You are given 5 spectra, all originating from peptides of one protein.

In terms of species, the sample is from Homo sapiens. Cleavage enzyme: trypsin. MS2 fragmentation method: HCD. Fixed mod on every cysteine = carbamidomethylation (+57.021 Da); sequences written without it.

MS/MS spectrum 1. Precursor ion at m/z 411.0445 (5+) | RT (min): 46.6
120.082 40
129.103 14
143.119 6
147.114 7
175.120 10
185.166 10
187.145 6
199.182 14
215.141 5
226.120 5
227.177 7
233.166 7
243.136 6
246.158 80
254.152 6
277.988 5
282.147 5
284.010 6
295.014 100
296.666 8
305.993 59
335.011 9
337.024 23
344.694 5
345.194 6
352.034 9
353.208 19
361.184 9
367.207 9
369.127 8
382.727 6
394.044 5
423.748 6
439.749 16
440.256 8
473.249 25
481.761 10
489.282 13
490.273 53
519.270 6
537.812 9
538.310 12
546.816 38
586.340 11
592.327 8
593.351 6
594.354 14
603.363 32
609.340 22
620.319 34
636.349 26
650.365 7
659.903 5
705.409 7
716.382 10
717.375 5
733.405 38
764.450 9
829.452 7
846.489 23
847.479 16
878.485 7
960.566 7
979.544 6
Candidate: LTRSQFLLLTNKFKDAR [0.99]
Marked peaks:
120.082 40 immonium F
129.103 14 n/a
143.119 6 n/a
147.114 7 n/a
175.120 10 y1
185.166 10 n/a
187.145 6 a2
199.182 14 internal LL-CO
215.141 5 b2
226.120 5 n/a
227.177 7 internal LL
233.166 7 n/a
243.136 6 n/a
246.158 80 y2
254.152 6 n/a
277.988 5 n/a
282.147 5 n/a
284.010 6 n/a
295.014 100 n/a
296.666 8 n/a
305.993 59 n/a
335.011 9 n/a
337.024 23 n/a
344.694 5 n/a
345.194 6 n/a
352.034 9 n/a
353.208 19 n/a
361.184 9 y3
367.207 9 b6 2+
369.127 8 n/a
382.727 6 y6 2+
394.044 5 n/a
423.748 6 b7 2+
439.749 16 y7 2+
440.256 8 n/a
473.249 25 internal TRSQ
481.761 10 y8-NH3 2+
489.282 13 y4
490.273 53 y8 2+
519.270 6 internal RSQF
537.812 9 y9-H2O 2+
538.310 12 y9-H2O 2+ isotope
546.816 38 y9 2+
586.340 11 b5
592.327 8 n/a
593.351 6 n/a
594.354 14 y10-H2O 2+
603.363 32 y10 2+
609.340 22 n/a
620.319 34 n/a
636.349 26 y5
650.365 7 n/a
659.903 5 y11 2+
705.409 7 a6
716.382 10 b6-NH3
717.375 5 n/a
733.405 38 b6
764.450 9 y6
829.452 7 n/a
846.489 23 b7
847.479 16 n/a
878.485 7 y7
960.566 7 n/a
979.544 6 y8

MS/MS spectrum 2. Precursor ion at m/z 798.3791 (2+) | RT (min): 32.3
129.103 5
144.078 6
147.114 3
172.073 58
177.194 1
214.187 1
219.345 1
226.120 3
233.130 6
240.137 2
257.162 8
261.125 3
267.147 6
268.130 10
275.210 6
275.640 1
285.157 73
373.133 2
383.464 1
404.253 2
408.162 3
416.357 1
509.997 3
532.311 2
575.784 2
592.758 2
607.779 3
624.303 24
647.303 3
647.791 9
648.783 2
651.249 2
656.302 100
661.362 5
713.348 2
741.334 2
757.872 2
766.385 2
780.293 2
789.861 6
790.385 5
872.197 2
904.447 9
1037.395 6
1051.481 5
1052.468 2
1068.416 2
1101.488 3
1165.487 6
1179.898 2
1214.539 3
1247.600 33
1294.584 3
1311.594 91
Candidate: NGIPYM[+15.9949]NEEQEKK [0.99]
Marked peaks:
129.103 5 y1-H2O
144.078 6 a2
147.114 3 y1
172.073 58 b2
177.194 1 n/a
214.187 1 n/a
219.345 1 n/a
226.120 3 n/a
233.130 6 internal PY-CO
240.137 2 n/a
257.162 8 a3
261.125 3 internal PY
267.147 6 b3-H2O
268.130 10 b3-NH3
275.210 6 y2
275.640 1 n/a
285.157 73 b3
373.133 2 n/a
383.464 1 n/a
404.253 2 y3
408.162 3 internal PYM[+15.9949]
416.357 1 n/a
509.997 3 n/a
532.311 2 y4
575.784 2 n/a
592.758 2 n/a
607.779 3 y9 2+
624.303 24 y10-CH4SO 2+
647.303 3 y10-H2O 2+
647.791 9 y10-NH3 2+
648.783 2 n/a
651.249 2 internal PYM[+15.9949]NE
656.302 100 y10 2+
661.362 5 y5
713.348 2 n/a
741.334 2 n/a
757.872 2 n/a
766.385 2 n/a
780.293 2 internal PYM[+15.9949]NEE
789.861 6 parent-NH3 2+
790.385 5 n/a
872.197 2 n/a
904.447 9 y7
1037.395 6 n/a
1051.481 5 y8
1052.468 2 n/a
1068.416 2 n/a
1101.488 3 n/a
1165.487 6 n/a
1179.898 2 n/a
1214.539 3 y9
1247.600 33 y10-CH4SO
1294.584 3 y10-NH3
1311.594 91 y10

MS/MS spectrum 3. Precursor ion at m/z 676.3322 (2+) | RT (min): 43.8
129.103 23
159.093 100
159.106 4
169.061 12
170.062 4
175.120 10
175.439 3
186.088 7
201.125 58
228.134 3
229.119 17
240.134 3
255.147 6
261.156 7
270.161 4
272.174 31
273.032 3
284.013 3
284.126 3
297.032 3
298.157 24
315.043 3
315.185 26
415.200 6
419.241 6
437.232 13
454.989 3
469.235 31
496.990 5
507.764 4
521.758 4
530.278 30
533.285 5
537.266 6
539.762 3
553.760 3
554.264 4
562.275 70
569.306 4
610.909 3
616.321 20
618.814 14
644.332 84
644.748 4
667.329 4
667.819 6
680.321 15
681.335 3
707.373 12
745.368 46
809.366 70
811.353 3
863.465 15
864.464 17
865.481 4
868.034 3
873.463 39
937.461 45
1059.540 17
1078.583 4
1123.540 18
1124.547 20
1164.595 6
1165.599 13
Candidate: DIWKEM[+15.9949]NFPR [0.99]
Marked peaks:
129.103 23 n/a
159.093 100 immonium W
159.106 4 n/a
169.061 12 n/a
170.062 4 n/a
175.120 10 y1
175.439 3 n/a
186.088 7 n/a
201.125 58 a2
228.134 3 n/a
229.119 17 b2
240.134 3 n/a
255.147 6 y2-NH3
261.156 7 n/a
270.161 4 n/a
272.174 31 y2
273.032 3 n/a
284.013 3 n/a
284.126 3 n/a
297.032 3 n/a
298.157 24 n/a
315.043 3 n/a
315.185 26 internal WK
415.200 6 b3
419.241 6 y3
437.232 13 y7-CH4SO 2+
454.989 3 n/a
469.235 31 y7 2+
496.990 5 n/a
507.764 4 n/a
521.758 4 n/a
530.278 30 y8-CH4SO 2+
533.285 5 y4
537.266 6 n/a
539.762 3 n/a
553.760 3 y8-NH3 2+
554.264 4 y8-NH3 2+ isotope
562.275 70 y8 2+
569.306 4 n/a
610.909 3 n/a
616.321 20 y5-CH4SO
618.814 14 y9 2+
644.332 84 parent-CH4SO 2+
644.748 4 n/a
667.329 4 parent-H2O 2+
667.819 6 parent-NH3 2+
680.321 15 y5
681.335 3 n/a
707.373 12 n/a
745.368 46 y6-CH4SO
809.366 70 y6
811.353 3 n/a
863.465 15 n/a
864.464 17 n/a
865.481 4 n/a
868.034 3 n/a
873.463 39 y7-CH4SO
937.461 45 y7
1059.540 17 y8-CH4SO
1078.583 4 n/a
1123.540 18 y8
1124.547 20 y8 isotope
1164.595 6 n/a
1165.599 13 n/a

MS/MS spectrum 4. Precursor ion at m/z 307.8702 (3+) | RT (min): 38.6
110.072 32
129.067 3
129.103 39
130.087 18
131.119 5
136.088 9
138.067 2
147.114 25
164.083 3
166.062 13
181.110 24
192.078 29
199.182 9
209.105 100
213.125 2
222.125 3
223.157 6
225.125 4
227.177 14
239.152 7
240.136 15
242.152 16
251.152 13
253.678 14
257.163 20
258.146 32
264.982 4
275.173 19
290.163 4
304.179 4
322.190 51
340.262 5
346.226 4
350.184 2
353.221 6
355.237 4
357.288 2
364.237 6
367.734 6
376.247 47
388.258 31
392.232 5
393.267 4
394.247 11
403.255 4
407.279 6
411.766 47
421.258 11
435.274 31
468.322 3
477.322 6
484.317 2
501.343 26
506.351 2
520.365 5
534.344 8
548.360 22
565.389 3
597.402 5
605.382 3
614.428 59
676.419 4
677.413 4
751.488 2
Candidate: VAHLLLQK [0.99]
Marked peaks:
110.072 32 immonium H
129.067 3 n/a
129.103 39 y1-H2O
130.087 18 y1-NH3
131.119 5 n/a
136.088 9 n/a
138.067 2 n/a
147.114 25 y1
164.083 3 n/a
166.062 13 n/a
181.110 24 internal AH-CO
192.078 29 n/a
199.182 9 internal LL-CO
209.105 100 internal AH
213.125 2 n/a
222.125 3 n/a
223.157 6 internal HL-CO
225.125 4 n/a
227.177 14 internal LL
239.152 7 n/a
240.136 15 n/a
242.152 16 internal LQ
251.152 13 internal HL
253.678 14 n/a
257.163 20 y2-H2O
258.146 32 y2-NH3
264.982 4 n/a
275.173 19 y2
290.163 4 b3-H2O
304.179 4 n/a
322.190 51 internal AHL
340.262 5 internal LLL
346.226 4 n/a
350.184 2 n/a
353.221 6 n/a
355.237 4 internal LLQ
357.288 2 n/a
364.237 6 internal HLL
367.734 6 y6-NH3 2+
376.247 47 y6 2+
388.258 31 y3
392.232 5 n/a
393.267 4 n/a
394.247 11 n/a
403.255 4 y7-NH3 2+
407.279 6 n/a
411.766 47 y7 2+
421.258 11 b4
435.274 31 internal AHLL
468.322 3 internal LLLQ
477.322 6 internal HLLL
484.317 2 y4-NH3
501.343 26 y4
506.351 2 a5
520.365 5 n/a
534.344 8 b5
548.360 22 n/a
565.389 3 n/a
597.402 5 y5-NH3
605.382 3 n/a
614.428 59 y5
676.419 4 n/a
677.413 4 n/a
751.488 2 y6

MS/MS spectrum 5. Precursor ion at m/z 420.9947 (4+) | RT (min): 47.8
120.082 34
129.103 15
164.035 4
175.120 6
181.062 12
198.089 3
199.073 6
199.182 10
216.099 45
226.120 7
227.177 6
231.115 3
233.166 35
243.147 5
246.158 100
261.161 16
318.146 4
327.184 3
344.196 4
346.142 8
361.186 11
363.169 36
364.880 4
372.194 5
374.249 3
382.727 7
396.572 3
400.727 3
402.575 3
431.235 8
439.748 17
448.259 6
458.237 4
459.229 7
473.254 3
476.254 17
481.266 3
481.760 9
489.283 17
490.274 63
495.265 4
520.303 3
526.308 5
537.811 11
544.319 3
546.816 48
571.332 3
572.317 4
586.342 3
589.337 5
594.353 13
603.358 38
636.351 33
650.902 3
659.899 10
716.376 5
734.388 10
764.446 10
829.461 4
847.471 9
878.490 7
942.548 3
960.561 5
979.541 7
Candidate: SQFLLLTNKFKDAR [0.99]
Marked peaks:
120.082 34 immonium F
129.103 15 n/a
164.035 4 n/a
175.120 6 y1
181.062 12 n/a
198.089 3 b2-H2O
199.073 6 b2-NH3
199.182 10 internal LL-CO
216.099 45 b2
226.120 7 n/a
227.177 6 internal LL
231.115 3 n/a
233.166 35 internal FL-CO
243.147 5 internal NK
246.158 100 y2
261.161 16 internal FL
318.146 4 n/a
327.184 3 y8 3+
344.196 4 internal TNK
346.142 8 b3-NH3
361.186 11 y3
363.169 36 b3
364.880 4 y9 3+
372.194 5 n/a
374.249 3 internal FLL
382.727 7 y6 2+
396.572 3 n/a
400.727 3 n/a
402.575 3 y10 3+
431.235 8 y7-NH3 2+
439.748 17 y7 2+
448.259 6 a4
458.237 4 n/a
459.229 7 b4-NH3
473.254 3 n/a
476.254 17 b4
481.266 3 y8-H2O 2+
481.760 9 y8-NH3 2+
489.283 17 y4
490.274 63 y8 2+
495.265 4 n/a
520.303 3 n/a
526.308 5 n/a
537.811 11 y9-H2O 2+
544.319 3 n/a
546.816 48 y9 2+
571.332 3 b5-H2O
572.317 4 b5-NH3
586.342 3 n/a
589.337 5 b5
594.353 13 y10-H2O 2+
603.358 38 y10 2+
636.351 33 y5
650.902 3 y11-H2O 2+
659.899 10 y11 2+
716.376 5 n/a
734.388 10 n/a
764.446 10 y6
829.461 4 n/a
847.471 9 n/a
878.490 7 y7
942.548 3 n/a
960.561 5 n/a
979.541 7 y8

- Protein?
  Poly(A)-specific ribonuclease PNLDC1 (PNLDC1, Q8NA58).

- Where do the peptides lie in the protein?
  NGIPYMNEEQEKK (117-129), DIWKEMNFPR (299-308), VAHLLLQK (365-372), LTRSQFLLLTNKFKDAR (453-469), SQFLLLTNKFKDAR (456-469).

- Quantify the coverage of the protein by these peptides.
  48 out of 520 residues (9%).